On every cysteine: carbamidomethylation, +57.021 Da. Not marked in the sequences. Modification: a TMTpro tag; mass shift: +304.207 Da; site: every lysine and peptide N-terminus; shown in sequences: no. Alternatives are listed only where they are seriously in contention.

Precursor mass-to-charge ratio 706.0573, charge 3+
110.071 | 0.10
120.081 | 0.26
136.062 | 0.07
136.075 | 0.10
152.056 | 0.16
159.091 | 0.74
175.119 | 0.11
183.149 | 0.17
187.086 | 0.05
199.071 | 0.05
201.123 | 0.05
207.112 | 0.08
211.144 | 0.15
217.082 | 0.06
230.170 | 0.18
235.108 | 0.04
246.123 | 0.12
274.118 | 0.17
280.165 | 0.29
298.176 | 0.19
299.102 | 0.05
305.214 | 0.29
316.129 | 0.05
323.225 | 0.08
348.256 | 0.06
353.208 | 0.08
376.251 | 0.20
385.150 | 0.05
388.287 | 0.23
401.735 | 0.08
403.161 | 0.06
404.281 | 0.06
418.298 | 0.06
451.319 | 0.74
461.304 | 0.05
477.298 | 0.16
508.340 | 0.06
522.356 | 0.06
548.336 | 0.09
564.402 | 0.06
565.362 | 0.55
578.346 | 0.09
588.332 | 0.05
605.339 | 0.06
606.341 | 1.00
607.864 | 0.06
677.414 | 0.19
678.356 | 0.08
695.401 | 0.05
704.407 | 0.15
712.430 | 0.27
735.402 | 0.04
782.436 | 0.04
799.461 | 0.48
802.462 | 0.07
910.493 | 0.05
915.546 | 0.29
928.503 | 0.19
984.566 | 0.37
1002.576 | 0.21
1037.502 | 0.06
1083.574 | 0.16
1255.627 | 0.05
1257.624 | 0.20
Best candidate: ATEVPLSWESFNK
Confidence: confident, 99%
PTMs: only the fixed ones | Elemental formula: C85[13C]14H152N18[15N]4O28 | Calculated monoisotopic mass: 2115.1498 Da | Bonds covered: 11 of 12 | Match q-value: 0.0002
Peak annotations:
  451.319 y1 +K
  565.362 y2 +N
  712.430 y3 +F
  799.461 y4 +S
  928.503 y5 +E
  376.251 b1 +A
  477.298 b2 +T
  606.341 b3 +E
  802.462 b5 +VP
  915.546 b6 +L
  1002.576 b7 +S
  548.336 y2-NH3
  695.401 y3-NH3
  782.436 y4-NH3
  910.493 y5-H2O
  588.332 b3-H2O
  984.566 b7-H2O
  348.256 a1
  578.346 a3
  183.149 int PL-CO
  199.071 int ES-H2O
  201.123 int LS
  207.112 int SF-CO
  211.144 int PL
  217.082 int ES
  235.108 int SF
  246.123 int SW-CO
  274.118 int SW
  280.165 int PLS-H2O
  298.176 int PLS
  316.129 int WE
  385.150 int SWE-H2O
  403.161 int SWE
  120.081 imm(F)
  159.091 imm(W)
  305.214 cleaved tag

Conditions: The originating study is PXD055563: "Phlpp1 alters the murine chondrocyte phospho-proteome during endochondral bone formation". The sample was prepared from Mus musculus. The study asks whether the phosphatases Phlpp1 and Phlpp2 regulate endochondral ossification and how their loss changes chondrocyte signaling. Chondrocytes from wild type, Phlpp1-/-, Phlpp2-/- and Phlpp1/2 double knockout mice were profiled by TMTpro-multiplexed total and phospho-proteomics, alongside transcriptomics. The sample: material: chondrocytes; extract: phosphopeptide enriched (Fe-NTA); fraction: 08. Proteins were cut into peptides with trypsin. For these measurements the instrument was Orbitrap Fusion Lumos.